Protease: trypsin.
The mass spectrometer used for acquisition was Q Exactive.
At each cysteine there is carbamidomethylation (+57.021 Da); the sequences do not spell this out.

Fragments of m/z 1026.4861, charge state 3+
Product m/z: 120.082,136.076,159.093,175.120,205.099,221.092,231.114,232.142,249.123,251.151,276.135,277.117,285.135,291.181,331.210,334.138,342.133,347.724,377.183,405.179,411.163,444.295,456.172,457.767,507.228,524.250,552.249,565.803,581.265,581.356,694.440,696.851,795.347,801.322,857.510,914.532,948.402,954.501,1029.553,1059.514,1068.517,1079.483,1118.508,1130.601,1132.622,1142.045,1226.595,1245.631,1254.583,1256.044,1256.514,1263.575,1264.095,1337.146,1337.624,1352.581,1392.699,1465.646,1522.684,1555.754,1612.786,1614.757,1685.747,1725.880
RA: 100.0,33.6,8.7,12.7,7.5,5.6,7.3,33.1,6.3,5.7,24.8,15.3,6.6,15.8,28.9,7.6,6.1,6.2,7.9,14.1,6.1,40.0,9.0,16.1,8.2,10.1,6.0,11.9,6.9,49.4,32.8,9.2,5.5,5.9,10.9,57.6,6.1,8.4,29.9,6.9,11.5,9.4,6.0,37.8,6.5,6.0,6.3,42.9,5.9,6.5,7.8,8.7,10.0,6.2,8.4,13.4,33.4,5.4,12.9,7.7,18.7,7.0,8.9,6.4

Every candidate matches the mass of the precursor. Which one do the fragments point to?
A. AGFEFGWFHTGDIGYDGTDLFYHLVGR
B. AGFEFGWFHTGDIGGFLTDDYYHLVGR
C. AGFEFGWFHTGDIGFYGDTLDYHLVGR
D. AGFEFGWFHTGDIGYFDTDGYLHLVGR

It's D: AGFEFGWFHTGDIGYFDTDGYLHLVGR.

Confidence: 99%
Marked peaks:
  175.120 y1
  232.142 y2
  331.210 y3
  444.295 y4
  581.356 y5
  291.181 y5++
  694.440 y6
  347.724 y6++
  857.510 y7
  914.532 y8
  457.767 y8++
  1029.553 y9
  1130.601 y10
  565.803 y10++
  1245.631 y11
  1392.699 y12
  696.851 y12++
  1555.754 y13
  1612.786 y14
  1725.880 y15
  1068.517 y19++
  1142.045 y20++
  1337.146 y23++
  276.135 b3
  405.179 b4
  552.249 b5
  795.347 b7
  1079.483 b9
  1352.581 b12
  1522.684 b14
  1685.747 b15
  1059.514 y19-H2O++
  377.183 a4
  524.250 a5
  205.099 GF internal
  221.092 GY internal
  251.151 LH internal
  285.135 FH internal
  411.163 HTGD internal
  120.082 immonium F
  136.076 immonium Y
  159.093 immonium W